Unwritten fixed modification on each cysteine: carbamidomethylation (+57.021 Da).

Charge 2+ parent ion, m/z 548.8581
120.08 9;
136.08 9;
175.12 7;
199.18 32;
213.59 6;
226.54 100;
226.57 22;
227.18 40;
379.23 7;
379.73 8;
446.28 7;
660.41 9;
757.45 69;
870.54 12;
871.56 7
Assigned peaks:
m/z 175.12: y1
m/z 446.28: y4
m/z 660.41: y6
m/z 757.45: y7
m/z 379.23: y7(2+)
m/z 870.54: y8
m/z 227.18: b2
m/z 199.18: a2
Match: LLLPTILASR
How sure: firm
PTMs: none; Formula: C51H93N13O13; Calculated mass: 1095.7016 Da; Precursor mass error: +0.1 ppm; Matched intensity: 53%; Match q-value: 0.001; Stretches of unproven order: T5-I6, L7-S9

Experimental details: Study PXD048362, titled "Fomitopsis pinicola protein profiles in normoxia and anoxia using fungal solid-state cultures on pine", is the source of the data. The sample was obtained from Fomitopsis pinicola. Digestion enzyme: trypsin. What were the spectra measured on? Orbitrap Exploris 480.